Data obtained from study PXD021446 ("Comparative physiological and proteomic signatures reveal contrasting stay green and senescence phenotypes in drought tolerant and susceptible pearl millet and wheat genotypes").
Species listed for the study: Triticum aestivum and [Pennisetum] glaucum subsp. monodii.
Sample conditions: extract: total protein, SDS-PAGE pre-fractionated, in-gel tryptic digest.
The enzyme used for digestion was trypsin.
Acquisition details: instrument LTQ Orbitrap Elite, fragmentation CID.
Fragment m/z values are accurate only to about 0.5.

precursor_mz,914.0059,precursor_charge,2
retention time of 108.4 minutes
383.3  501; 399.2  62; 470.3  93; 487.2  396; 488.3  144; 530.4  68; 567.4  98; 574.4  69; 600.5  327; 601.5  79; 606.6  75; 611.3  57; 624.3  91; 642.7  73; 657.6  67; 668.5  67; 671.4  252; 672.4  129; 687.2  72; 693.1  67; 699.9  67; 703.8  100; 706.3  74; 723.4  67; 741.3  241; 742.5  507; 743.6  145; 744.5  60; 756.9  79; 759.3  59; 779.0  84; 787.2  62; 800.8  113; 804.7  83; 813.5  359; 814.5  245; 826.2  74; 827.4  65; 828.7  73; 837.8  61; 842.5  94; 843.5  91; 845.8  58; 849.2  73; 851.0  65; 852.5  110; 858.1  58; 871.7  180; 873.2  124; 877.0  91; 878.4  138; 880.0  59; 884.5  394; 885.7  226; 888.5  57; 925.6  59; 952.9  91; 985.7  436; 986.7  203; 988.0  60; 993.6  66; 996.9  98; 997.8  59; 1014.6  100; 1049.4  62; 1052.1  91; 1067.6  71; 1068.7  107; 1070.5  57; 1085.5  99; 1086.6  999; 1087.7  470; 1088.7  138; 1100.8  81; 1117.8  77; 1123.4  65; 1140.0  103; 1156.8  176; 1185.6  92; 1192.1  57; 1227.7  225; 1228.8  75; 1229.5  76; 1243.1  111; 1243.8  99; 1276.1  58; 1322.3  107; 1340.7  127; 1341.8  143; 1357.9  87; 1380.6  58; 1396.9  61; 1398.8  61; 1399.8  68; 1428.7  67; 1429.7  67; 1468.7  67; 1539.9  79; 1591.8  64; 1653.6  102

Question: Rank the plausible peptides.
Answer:
1. DLLGADGVTTAAAAIGAAIR - 99%

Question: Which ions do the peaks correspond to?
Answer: 399.2: b4, 470.3: b5, 487.2: y5, 488.3: y5 M+1, 567.4: b6-H2O, 600.5: y6, 601.5: y6 M+1, 624.3: b7-H2O, 671.4: y7, 672.4: y7 M+1, 723.4: b8-H2O, 741.3: b8, 742.5: y8, 813.5: y9, 842.5: b9, 884.5: y10, 925.6: b10-H2O, 985.7: y11, 986.7: y11 M+1, 1014.6: b11, 1067.6: b12-H2O, 1068.7: y12-H2O, 1085.5: b12, 1086.6: y12, 1087.7: y12 M+1, 1156.8: b13, 1185.6: y13, 1227.7: b14, 1228.8: b14 M+1, 1340.7: b15, 1357.9: y15, 1428.7: y16, 1429.7: y16 M+1, 1468.7: b17, 1539.9: b18

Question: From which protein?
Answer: Uncharacterized protein (LOC123146214, A0A3B6QKW3, Triticum aestivum), residues 344 to 363; number of other genes with the same peptide: 1.

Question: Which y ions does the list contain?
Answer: y5, y6, y7, y8, y9, y10, y11, y12, y13, y15 and y16.

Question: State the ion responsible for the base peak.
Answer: The identity of the m/z 1086.6 peak is y12: the last 12 residues (TTAAAAIGAAIR), charge 1+.